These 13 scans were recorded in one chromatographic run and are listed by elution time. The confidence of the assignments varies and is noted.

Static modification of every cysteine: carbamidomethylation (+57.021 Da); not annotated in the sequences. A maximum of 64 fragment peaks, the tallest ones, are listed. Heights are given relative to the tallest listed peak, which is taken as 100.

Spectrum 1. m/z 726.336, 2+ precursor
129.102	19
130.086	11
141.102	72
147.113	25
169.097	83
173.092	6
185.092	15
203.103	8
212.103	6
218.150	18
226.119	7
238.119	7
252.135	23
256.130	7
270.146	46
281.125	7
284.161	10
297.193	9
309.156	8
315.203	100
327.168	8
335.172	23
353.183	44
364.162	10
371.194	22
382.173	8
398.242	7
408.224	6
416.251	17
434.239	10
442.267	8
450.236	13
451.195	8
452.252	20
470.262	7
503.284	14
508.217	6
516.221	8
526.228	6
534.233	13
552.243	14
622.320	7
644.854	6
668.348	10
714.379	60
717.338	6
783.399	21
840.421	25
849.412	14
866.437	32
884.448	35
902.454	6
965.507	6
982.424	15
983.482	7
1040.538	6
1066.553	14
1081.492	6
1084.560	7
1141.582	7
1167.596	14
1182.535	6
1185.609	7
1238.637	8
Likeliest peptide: PATTVTS[Phospho]PNSTPAK (0.85)
Share of listed intensity explained: 69%; Cleavage: one end was not made by the enzyme; Order not shown by the fragments: P1-A2, T6-S7, P8-N9
Fragment assignments: 147.113 y1, 218.150 y2, 315.203 y3, 416.251 y4, 503.284 y5, 714.379 y7, 982.424 y9, 1081.492 y10, 1182.535 y11, 169.097 b2, 270.146 b3, 371.194 b4, 470.262 b5, 129.102 y1-18, 130.086 y1-17, 297.193 y3-18, 398.242 y4-18, 783.399 y8-98, 884.448 y9-98, 1084.560 y11-98, 1185.609 y12-98, 252.135 b3-18, 353.183 b4-18, 452.252 b5-18, 141.102 a2, 442.267 a5, 717.338 precursor-18^2, 173.092 int AT, 185.092 int TT-18, 203.103 int TT, 212.103 int PN

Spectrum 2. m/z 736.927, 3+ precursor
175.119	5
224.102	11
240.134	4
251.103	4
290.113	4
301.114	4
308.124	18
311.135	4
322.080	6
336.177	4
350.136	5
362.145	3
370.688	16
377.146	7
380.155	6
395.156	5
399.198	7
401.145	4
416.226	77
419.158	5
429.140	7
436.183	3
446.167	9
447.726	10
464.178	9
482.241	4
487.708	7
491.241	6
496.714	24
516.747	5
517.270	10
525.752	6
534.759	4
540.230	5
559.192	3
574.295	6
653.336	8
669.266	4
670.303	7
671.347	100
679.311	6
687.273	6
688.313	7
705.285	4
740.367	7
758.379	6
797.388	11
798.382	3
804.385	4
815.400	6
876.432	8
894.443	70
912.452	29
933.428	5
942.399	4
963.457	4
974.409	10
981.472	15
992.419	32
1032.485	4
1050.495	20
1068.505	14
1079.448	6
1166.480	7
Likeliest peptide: none found

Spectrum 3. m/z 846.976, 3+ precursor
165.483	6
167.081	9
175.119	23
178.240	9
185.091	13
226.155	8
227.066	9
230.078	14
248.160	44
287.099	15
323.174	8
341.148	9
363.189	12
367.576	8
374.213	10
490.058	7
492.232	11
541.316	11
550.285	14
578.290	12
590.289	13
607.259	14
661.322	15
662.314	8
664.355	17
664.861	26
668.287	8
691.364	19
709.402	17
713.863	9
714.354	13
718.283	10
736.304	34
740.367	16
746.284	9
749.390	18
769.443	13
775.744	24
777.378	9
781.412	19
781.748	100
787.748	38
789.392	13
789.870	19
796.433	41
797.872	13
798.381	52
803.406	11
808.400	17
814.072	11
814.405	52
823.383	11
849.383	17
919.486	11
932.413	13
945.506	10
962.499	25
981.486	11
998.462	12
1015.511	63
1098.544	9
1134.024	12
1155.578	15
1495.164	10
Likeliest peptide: NDGVKES[Phospho]SES[Phospho]TNTT[Phospho]IEDEDTK (0.10) / NDGVKES[Phospho]S[Phospho]ESTNTT[Phospho]IEDEDTK (0.10) / NDGVKESS[Phospho]ES[Phospho]TNTT[Phospho]IEDEDTK (0.10) / NDGVKES[Phospho]SEST[Phospho]NTT[Phospho]IEDEDTK (0.05)
The doubt is over which residue is modified.
Fragment assignments (top candidate): 248.160 y2, 363.189 y3, 492.232 y4, 607.259 y5, 736.304 y6, 849.383 y7, 230.078 b2, 287.099 b3, 718.283 y6-18, 932.413 y8-98

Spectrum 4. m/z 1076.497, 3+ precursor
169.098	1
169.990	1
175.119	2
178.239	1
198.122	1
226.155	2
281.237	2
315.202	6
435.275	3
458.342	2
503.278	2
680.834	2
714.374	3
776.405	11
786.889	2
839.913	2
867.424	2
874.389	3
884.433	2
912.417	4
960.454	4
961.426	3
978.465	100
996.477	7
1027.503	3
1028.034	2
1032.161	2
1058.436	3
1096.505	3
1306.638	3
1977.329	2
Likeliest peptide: KPGNNEGSGAPSPLSKSS[Phospho]PATTVTS[Phospho]PNSTPAK picked at isotope +1 (0.35) / KPGNNEGSGAPSPLSKS[Phospho]SPATTVTS[Phospho]PNSTPAK picked at isotope +1 (0.10) / KPGNNEGSGAPSPLS[Phospho]KSSPATTVTS[Phospho]PNSTPAK picked at isotope +1 (0.10) / KPGNNEGSGAPSPLSKSSPAT[Phospho]TVTS[Phospho]PNSTPAK picked at isotope +1 (0.05)
The doubt is over which residue is modified.
Fragment assignments (top candidate): 315.202 y3, 503.278 y5, 714.374 y7, 226.155 b2, 912.417 b10, 1096.505 b12, 1306.638 b14

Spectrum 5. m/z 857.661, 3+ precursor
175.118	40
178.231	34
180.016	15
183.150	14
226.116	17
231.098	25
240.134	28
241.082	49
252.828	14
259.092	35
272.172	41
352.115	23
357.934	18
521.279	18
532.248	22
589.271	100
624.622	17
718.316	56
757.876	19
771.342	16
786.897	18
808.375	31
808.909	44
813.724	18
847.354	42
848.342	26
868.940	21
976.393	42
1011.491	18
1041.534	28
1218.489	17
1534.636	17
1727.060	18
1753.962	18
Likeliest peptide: KAGPLGGS[Phospho]S[Phospho]YEEEEEEEGGGGGER picked at isotope +1 (0.35) / KAGPLGGS[Phospho]SY[Phospho]EEEEEEEGGGGGER picked at isotope +1 (0.25) / KAGPLGGSS[Phospho]Y[Phospho]EEEEEEEGGGGGER picked at isotope +1 (0.25)
The doubt is over which residue is modified.
Fragment assignments (top candidate): 175.118 y1, 532.248 y6, 589.271 y7, 718.316 y8, 847.354 y9, 976.393 y10, 240.134 b3-17

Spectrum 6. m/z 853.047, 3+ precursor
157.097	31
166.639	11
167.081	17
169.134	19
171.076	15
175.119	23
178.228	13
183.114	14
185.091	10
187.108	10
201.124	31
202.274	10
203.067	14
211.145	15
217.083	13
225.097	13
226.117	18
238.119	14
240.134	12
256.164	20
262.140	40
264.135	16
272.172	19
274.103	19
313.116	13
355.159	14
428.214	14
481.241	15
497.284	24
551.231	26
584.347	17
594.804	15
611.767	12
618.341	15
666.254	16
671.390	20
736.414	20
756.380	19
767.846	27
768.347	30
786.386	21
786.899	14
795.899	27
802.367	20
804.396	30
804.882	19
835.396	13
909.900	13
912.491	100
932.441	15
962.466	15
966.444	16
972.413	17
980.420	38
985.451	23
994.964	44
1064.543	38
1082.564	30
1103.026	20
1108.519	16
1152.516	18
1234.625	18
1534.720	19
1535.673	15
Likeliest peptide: GVVTNGLDVS[Phospho]PAEEKKGEDSSDDK picked at isotope +1 (0.70) / GVVT[Phospho]N[Deamidated]GLDVSPAEEKKGEDSSDDK (0.10)
Fragment assignments (top candidate): 262.140 y2, 551.231 y5, 666.254 y6, 980.420 y9, 1108.519 y10, 767.846 y14^2, 157.097 b2, 256.164 b3, 756.380 b8, 802.367 y15-98^2, 994.964 b19-17^2, 768.347 y14^2 M+1

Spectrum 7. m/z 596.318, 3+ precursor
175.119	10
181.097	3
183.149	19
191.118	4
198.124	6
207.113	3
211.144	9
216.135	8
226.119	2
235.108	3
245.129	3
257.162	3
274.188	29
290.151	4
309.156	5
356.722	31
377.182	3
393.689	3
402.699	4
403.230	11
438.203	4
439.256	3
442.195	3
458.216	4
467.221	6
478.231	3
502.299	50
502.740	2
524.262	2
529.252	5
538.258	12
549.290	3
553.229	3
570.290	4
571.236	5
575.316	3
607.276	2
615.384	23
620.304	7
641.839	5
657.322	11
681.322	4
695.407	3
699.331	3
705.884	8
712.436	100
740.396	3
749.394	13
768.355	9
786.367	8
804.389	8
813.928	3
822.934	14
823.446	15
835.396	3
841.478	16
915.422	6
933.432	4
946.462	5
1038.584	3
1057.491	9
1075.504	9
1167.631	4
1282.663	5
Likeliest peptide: AAFSKDES[Dehydrated]KEPIVEVR (0.85)
Share of listed intensity explained: 77%; Order not shown by the fragments: E7-K9
Fragment assignments: 175.119 y1, 274.188 y2, 403.230 y3, 502.299 y4, 615.384 y5, 712.436 y6, 356.722 y6^2, 841.478 y7, 1167.631 y10, 1282.663 y11, 641.839 y11^2, 705.884 y12^2, 749.394 y13^2, 822.934 y14^2, 290.151 b3, 377.182 b4, 620.304 b6, 946.462 b9, 1075.504 b10, 538.258 b10^2, 257.162 y2-17, 695.407 y6-17, 575.316 y10-18^2, 740.396 y13-18^2, 813.928 y14-18^2, 1057.491 b10-18, 529.252 b10-18^2, 183.149 int PI-28, 198.124 int S[Dehydrated]K, 207.113 int FS-28, 211.144 int PI, 216.135 int SK, 235.108 int FS, 439.256 int EPIV, 442.195 int KDES[Dehydrated], 478.231 int FSKD

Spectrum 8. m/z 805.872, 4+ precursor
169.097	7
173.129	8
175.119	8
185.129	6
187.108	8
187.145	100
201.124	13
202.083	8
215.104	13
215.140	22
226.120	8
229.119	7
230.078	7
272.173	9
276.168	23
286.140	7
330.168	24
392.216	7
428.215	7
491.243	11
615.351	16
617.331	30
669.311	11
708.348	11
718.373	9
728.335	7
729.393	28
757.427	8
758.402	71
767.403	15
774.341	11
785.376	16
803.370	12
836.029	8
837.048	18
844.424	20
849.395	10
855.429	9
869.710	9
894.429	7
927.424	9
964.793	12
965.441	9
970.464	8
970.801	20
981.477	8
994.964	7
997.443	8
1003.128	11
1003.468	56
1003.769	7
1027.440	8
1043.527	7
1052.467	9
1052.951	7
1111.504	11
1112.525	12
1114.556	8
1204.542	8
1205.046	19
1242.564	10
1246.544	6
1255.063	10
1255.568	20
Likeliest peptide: TIDLGAAAHY[Phospho]TGDKASPDQNASTHTPQSSAK (0.45) / TIDLGAAAHYTGDKAS[Phospho]PDQNASTHTPQSSAK (0.35) / TIDLGAAAHYT[Phospho]GDKASPDQNASTHTPQSSAK (0.05)
The doubt is over which residue is modified.
Fragment assignments (top candidate): 392.216 y4, 617.331 y6, 718.373 y7, 855.429 y8, 428.215 y8^2, 1043.527 y10, 1114.556 y11, 215.140 b2, 330.168 b3, 201.124 y2-17, 774.341 b15-18^2, 187.145 a2, 286.140 int DLG

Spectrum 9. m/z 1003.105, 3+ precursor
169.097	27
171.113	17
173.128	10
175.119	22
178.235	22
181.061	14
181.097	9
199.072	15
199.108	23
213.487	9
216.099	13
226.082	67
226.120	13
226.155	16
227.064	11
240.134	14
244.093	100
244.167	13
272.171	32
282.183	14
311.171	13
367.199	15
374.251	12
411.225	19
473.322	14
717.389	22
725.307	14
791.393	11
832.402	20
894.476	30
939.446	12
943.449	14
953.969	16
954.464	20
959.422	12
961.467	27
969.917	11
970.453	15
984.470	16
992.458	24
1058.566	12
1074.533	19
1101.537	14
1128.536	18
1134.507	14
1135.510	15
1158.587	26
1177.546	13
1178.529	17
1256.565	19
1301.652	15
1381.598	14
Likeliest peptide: ENIPT[Phospho]PALESTESS[Phospho]NTTIEDEDVKAR picked at isotope +1 (0.15) / ENIPT[Phospho]PALESTES[Phospho]SNTTIEDEDVKAR picked at isotope +1 (0.15) / ENIPT[Phospho]PALES[Phospho]TESSNTTIEDEDVKAR picked at isotope +1 (0.15) / ENIPT[Phospho]PALEST[Phospho]ESSNTTIEDEDVKAR picked at isotope +1 (0.10)
The doubt is over which residue is modified.
Fragment assignments (top candidate): 175.119 y1, 374.251 y3, 473.322 y4, 717.389 y6, 832.402 y7, 961.467 y8, 1074.533 y9, 244.093 b2, 943.449 y8-18, 226.082 b2-18, 227.064 b2-17, 216.099 a2, 282.183 int PAL, 411.225 int PALE

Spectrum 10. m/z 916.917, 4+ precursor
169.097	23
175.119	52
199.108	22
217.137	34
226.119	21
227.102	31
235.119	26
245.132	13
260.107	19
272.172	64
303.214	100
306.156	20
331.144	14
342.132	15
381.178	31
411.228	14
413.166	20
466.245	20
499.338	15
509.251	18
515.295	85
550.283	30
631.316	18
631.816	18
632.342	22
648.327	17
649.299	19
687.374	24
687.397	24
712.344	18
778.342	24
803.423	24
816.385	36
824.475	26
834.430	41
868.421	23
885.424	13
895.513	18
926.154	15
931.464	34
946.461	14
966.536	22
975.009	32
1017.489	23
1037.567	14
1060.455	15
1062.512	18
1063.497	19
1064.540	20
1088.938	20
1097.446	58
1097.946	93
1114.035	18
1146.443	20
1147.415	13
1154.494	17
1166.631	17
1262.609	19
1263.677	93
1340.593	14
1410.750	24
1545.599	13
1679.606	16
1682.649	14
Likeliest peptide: MLPHAPGVQM[Oxidation]QAIPEDAIPEESGDEDEEDPDKR picked at isotope +3 (0.55)
Fragment assignments: 175.119 y1, 303.214 y2, 515.295 y4, 245.132 b2, 550.283 b5, 803.423 b8, 466.245 b9^2, 1062.512 b20-18^2, 217.137 a2, 226.119 int APG, 306.156 int PHA, 342.132 int PED, 413.166 int PEDA

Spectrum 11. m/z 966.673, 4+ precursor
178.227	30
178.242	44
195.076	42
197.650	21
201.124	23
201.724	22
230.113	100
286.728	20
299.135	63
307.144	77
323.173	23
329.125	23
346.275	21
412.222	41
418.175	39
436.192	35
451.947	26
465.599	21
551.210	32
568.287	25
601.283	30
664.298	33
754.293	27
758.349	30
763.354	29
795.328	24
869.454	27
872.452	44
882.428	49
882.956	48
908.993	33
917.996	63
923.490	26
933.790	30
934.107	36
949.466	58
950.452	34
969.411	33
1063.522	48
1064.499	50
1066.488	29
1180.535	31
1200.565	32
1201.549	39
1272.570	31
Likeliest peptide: TQS[Phospho]IYDDKNHRESNSNQCVYAAHN[Deamidated]SVVIDECK picked at isotope +1 (0.60) / TQS[Phospho]IYDDKNHRESNSNQCVYAAHNSVVIDECK picked at isotope +2 (0.10)
Either deamidation, or the instrument picked a heavier isotope.
Fragment assignments (top candidate): 307.144 y2, 436.192 y3, 551.210 y4, 664.298 y5, 763.354 y6, 949.466 y8, 1064.499 y9, 1201.549 y10, 601.283 y10^2, 1272.570 y11, 230.113 b2, 418.175 y3-18, 299.135 b3-98, 412.222 b4-98

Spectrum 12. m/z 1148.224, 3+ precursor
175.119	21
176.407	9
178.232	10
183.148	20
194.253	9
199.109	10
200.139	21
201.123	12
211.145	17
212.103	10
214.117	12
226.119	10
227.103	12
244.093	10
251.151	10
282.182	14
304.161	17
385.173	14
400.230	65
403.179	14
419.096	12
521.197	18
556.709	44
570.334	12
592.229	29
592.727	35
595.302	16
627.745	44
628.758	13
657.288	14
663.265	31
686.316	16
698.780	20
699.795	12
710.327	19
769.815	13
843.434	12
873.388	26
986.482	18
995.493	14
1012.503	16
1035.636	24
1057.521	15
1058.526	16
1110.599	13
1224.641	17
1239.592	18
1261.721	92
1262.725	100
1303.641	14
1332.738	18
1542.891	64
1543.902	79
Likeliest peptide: T[Phospho]NSICDGAAAAAAAAAAASGFPLAPEPAALLAVPGAR (0.40) / TNS[Phospho]ICDGAAAAAAAAAAASGFPLAPEPAALLAVPGAR (0.20)
The doubt is over which residue is modified.
Fragment assignments (top candidate): 175.119 y1, 400.230 y4, 570.334 y6, 1035.636 y11, 1261.721 y13, 1332.738 y14, 1542.891 y16, 214.117 int AAA, 226.119 int PGA, 244.093 int DGA, 282.182 int PLA, 1262.725 y13 M+1, 1543.902 y16 M+1

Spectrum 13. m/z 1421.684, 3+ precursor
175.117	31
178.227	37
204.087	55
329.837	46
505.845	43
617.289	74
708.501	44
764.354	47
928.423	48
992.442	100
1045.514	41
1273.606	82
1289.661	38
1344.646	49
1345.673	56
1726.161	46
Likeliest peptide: not identified

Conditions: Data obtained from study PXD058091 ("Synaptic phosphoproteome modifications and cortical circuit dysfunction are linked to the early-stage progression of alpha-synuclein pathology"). Organism of origin: Mus musculus. Conditions of this sample: strain: C57; material: sensorimotor cortex homogenate; treatment: monomeric alpha-synuclein (control); time: 3 months post-injection; extract: phosphopeptide enrichment (PolyMAC). Enzymatic digestion was performed using trypsin. Spectra were recorded on Orbitrap Fusion Lumos using HCD fragmentation.